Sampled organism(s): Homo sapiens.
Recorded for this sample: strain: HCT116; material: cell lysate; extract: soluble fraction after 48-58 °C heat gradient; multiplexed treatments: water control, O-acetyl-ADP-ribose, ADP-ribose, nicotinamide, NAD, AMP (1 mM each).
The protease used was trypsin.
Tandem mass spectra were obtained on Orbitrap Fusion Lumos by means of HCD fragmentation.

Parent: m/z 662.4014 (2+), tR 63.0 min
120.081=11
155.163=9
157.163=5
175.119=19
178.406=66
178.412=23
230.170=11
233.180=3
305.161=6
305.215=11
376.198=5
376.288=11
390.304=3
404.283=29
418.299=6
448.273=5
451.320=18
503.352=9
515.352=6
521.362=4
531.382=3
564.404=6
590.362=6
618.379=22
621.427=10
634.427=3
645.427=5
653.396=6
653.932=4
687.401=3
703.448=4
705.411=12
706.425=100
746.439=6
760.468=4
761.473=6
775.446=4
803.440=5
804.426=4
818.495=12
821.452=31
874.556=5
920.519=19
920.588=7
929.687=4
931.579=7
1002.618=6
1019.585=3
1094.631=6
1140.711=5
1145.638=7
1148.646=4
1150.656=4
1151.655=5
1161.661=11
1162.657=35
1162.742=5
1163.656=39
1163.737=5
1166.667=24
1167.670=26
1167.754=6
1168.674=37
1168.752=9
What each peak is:
120.081	immonium F
175.119	y1
305.161	y2-NH3
305.215	whole tag
376.198	y3-NH3
376.288	a1
404.283	b1
503.352	b2
618.379	b3
653.396	p-H2O++
687.401	b4-H2O
705.411	b4
706.425	y6
803.440	y7-H2O
804.426	y7-NH3
818.495	b5
821.452	y7
920.519	y8
931.579	b6
1002.618	b7
Putative peptide: [TMTpro]-VVN[Deamidated]SILAFR - very strong
Theoretical neutral mass: 1322.7883 Da
Precursor error: -0.0 ppm
Share of listed intensity explained: 41%
Bonds covered: 8 of 8
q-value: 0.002
Protein's organism: Homo sapiens
Neutral mass: 1322.788 Da
Residues whose order the peaks leave open: none